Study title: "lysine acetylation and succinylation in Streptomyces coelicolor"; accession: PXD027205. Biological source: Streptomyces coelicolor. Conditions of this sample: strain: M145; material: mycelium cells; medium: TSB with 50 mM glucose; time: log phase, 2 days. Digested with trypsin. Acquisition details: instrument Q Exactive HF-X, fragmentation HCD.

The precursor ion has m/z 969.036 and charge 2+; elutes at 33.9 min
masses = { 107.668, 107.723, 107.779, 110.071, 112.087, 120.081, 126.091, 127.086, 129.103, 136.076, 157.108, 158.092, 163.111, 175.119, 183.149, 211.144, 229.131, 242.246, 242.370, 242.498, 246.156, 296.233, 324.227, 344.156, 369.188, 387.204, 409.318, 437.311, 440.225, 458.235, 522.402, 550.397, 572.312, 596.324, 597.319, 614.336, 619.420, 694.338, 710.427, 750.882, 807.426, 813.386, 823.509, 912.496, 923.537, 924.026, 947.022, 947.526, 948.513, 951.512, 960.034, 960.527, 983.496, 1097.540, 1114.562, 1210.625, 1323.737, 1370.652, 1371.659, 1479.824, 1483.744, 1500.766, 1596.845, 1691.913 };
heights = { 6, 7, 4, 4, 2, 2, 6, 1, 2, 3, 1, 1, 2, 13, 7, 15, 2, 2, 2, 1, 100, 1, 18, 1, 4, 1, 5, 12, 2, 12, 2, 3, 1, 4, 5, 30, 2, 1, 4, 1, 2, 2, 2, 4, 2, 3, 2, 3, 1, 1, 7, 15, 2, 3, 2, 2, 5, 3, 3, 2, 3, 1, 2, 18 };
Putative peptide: LPIILC(cam)INK(ac)TDRPDAR (0.99)
Chemical formula: C84H145N25O25S; Monoisotopic mass: 1936.0564 Da; Protein match: Large ribosomal subunit assembly factor BipA (bipA, Q93IU4); Protein's organism: Streptomyces coelicolor; Precursor neutral mass: 1936.057 Da
Labelled peaks: {"112.087": "imm(R-NH3)", "126.091": "imm(K(ac)-NH3)", "157.108": "y1-H2O", "158.092": "y1-NH3", "175.119": "y1", "183.149": "a2", "211.144": "b2", "229.131": "y2-NH3", "246.156": "y2", "296.233": "a3", "324.227": "b3", "344.156": "y3-NH3", "369.188": "int DRP", "387.204": "int ILC(cam)", "409.318": "a4", "437.311": "b4", "440.225": "y4-H2O", "458.235": "y4", "522.402": "a5", "550.397": "b5", "596.324": "y5-H2O", "614.336": "y5", "694.338": "y11^2", "710.427": "b6", "750.882": "y12^2", "807.426": "y13^2", "813.386": "y7-NH3", "823.509": "b7", "912.496": "y15^2", "960.034": "precursor-H2O^2", "960.527": "precursor-NH3^2", "983.496": "y8-NH3", "1097.540": "y9-NH3", "1114.562": "y9", "1210.625": "y10-NH3", "1323.737": "b11", "1370.652": "y11-NH3", "1371.659": "y11-NH3+i", "1479.824": "b12", "1483.744": "y12-NH3", "1500.766": "y12", "1691.913": "b14"}